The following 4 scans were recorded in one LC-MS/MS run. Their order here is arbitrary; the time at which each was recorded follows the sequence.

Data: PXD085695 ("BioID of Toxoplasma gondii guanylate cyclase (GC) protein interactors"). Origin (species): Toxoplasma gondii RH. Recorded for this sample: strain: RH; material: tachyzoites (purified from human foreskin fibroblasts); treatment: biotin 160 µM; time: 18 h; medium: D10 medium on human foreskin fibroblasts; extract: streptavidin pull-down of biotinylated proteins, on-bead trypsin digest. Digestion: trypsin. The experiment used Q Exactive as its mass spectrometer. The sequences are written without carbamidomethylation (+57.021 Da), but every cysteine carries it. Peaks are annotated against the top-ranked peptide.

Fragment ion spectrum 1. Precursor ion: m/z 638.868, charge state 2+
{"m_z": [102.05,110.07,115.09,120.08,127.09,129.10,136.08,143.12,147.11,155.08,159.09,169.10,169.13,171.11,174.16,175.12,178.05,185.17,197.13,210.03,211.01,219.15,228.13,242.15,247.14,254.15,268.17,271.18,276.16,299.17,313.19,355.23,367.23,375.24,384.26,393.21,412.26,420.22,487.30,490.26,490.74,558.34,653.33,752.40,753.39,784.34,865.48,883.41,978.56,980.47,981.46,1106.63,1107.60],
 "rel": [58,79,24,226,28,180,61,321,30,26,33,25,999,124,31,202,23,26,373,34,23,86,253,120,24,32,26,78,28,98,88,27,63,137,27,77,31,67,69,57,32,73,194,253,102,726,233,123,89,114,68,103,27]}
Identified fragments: imm Y at 136.08; a2 at 143.12; b2 at 171.11; y1 at 175.12; b3 at 228.13; internal-GAL at 242.15; a4 at 271.18; y2 at 276.16; b4 at 299.17; internal-GALL at 355.23; y3 at 375.24; a5 at 384.26; b5 at 412.26; y4 at 490.26; y5 at 653.33; y6 at 752.40; y7 at 865.48; y8 at 978.56; y10 at 1106.63
Rank 1: AVGALLVYDVTR, 99%
Elution time: 80.0 minutes

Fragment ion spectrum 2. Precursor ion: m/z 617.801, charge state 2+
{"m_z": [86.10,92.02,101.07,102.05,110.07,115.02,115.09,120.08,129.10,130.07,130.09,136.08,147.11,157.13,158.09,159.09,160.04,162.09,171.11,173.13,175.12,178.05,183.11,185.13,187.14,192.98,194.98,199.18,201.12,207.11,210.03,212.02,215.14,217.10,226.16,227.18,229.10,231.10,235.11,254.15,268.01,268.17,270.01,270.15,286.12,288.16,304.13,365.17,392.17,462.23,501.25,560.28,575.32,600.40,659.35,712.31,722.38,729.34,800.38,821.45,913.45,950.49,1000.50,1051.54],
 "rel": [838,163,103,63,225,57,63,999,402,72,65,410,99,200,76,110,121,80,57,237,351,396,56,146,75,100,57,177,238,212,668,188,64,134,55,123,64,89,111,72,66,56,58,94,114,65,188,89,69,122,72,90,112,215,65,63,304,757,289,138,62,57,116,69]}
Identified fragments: imm L/I at 86.10; imm F at 120.08; imm Y at 136.08; internal-LA-CO at 157.13; y1-NH3 at 158.09; internal-SL-CO at 173.13; y1 at 175.12; internal-SL-H2O at 183.11; internal-LA at 185.13; internal-SL at 201.12; a2 at 207.11; b2-H2O at 217.10; internal-PM at 229.10; b2 at 235.11; internal-SSL-H2O at 270.15; internal-SSL at 288.16; b3-H2O at 304.13; y5++ at 365.17; internal-PMY at 392.17; y3 at 501.25; y5-NH3 at 712.31; y5 at 729.34; y6 at 800.38; y7 at 913.45; y8 at 1000.50
Rank 1: FSSLAPMYYR, 99%
Elution time: 65.9 minutes

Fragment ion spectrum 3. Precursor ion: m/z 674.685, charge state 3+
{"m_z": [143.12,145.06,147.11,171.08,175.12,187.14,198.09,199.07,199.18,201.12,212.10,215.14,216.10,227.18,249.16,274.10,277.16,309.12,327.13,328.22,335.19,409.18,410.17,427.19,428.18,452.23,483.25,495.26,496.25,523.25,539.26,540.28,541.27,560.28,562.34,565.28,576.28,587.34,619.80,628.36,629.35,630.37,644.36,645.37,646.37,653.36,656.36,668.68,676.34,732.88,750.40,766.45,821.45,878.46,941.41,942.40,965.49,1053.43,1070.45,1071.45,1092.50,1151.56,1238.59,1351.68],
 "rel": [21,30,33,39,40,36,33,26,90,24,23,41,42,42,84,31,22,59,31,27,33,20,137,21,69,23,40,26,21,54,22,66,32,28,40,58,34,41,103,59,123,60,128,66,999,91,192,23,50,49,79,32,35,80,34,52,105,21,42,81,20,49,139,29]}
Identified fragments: y1 at 147.11; b2-H2O at 198.09; b2-NH3 at 199.07; b2 at 216.10; internal-SGE at 274.10; b3-NH3 at 327.13; internal-TIL at 328.22; y3 at 335.19; b4-H2O at 427.19; b4-NH3 at 428.18; y10++ at 483.25; y11-NH3++ at 539.26; b5-H2O at 540.28; y5 at 565.28; y12++ at 576.28; y13++ at 619.80; b6-H2O at 653.36; precursor-H2O+++ at 668.68; y14++ at 676.34; y15++ at 732.88; y7 at 750.40; b7-H2O at 766.45; y8 at 821.45; y9 at 878.46; y10 at 965.49; y12 at 1151.56; y13 at 1238.59; y14 at 1351.68
Rank 1: QSQTILISGESGAGKTESTK, 99%
Elution time: 32.6 minutes

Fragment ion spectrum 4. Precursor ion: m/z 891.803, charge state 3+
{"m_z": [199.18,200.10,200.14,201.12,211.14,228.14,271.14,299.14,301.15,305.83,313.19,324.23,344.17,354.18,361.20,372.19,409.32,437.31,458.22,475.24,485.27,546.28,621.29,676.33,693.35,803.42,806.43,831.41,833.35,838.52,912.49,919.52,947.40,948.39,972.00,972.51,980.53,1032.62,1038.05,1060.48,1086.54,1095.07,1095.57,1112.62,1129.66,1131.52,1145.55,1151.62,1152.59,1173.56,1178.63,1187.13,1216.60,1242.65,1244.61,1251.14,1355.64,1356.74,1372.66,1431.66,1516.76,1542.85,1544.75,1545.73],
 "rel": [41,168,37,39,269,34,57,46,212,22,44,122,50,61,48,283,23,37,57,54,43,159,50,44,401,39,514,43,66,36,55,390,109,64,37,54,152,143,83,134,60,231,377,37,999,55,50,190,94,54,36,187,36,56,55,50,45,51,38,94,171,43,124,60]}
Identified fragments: internal-AQ at 200.10; internal-IN-CO at 200.14; internal-LP at 211.14; internal-IN at 228.14; internal-AQA at 271.14; b3 at 301.15; internal-QAI at 313.19; internal-LPL at 324.23; y2-NH3 at 344.17; b4-H2O at 354.18; y2 at 361.20; b4 at 372.19; internal-LPLI at 437.31; y3-NH3 at 458.22; y3 at 475.24; b5 at 485.27; y4 at 546.28; y5-NH3 at 676.33; y5 at 693.35; y6 at 806.43; y7 at 919.52; y16++ at 980.53; y17++ at 1038.05; y18++ at 1095.07; y18++ isotope at 1095.57; y9-NH3 at 1112.62; y9 at 1129.66; y19++ at 1151.62; y20-NH3++ at 1178.63; y20++ at 1187.13; y21-NH3++ at 1242.65; b13 at 1431.66; a14 at 1516.76; y13 at 1542.85; b14 at 1544.75
Rank 1: TAQAINDFNRGENLPLIIFANWR, 99%
Elution time: 107.5 minutes